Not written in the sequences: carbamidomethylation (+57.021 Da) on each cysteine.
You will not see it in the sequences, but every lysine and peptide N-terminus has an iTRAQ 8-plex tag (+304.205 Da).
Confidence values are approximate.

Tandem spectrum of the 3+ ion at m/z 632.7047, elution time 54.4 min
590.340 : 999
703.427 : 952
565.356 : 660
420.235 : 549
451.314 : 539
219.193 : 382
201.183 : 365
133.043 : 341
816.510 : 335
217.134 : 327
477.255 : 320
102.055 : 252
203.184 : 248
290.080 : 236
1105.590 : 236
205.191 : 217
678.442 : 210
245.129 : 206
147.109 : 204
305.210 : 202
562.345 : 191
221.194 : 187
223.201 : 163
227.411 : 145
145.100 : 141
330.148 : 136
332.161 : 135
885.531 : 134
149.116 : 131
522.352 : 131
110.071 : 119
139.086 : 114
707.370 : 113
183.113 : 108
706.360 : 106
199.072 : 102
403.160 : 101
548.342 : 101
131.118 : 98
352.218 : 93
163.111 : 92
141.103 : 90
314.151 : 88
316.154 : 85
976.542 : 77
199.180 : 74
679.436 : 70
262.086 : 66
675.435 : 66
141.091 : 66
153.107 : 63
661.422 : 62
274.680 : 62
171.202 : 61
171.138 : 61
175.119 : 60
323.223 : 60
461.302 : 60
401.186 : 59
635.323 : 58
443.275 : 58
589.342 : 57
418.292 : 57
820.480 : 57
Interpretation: DGIILCELINK (0.99)
Modifications: only the fixed ones | Formula: C70[13C]14H146N20[15N]2O24S | Monoisotopic mass: 1895.1011 Da | Error: -4.7 ppm | Cleavages seen: 10 of 10 | Order not fixed by the main ion series: none
Assigned peaks:
ion	m/z
Imm-E	102.06
Imm-C(cam)	133.04
internal CE-28	262.09
internal CE	290.08
tag ion	305.21
internal LCE	403.16
b1	420.24
y1	451.31
b2	477.26
a3	562.35
y2	565.36
b3	590.34
y3-17	661.42
a4	675.44
y3	678.44
b4	703.43
b5	816.51
b6	976.54
b7	1105.59

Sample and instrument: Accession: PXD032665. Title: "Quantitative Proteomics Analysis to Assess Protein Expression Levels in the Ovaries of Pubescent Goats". Sample origin: Capra hircus. Conditions of this sample: strain: Anhui white goat; material: ovary; itraq mix: prepubertal and pubertal ovaries. Cleavage enzyme: trypsin. Recorded on Q Exactive HF.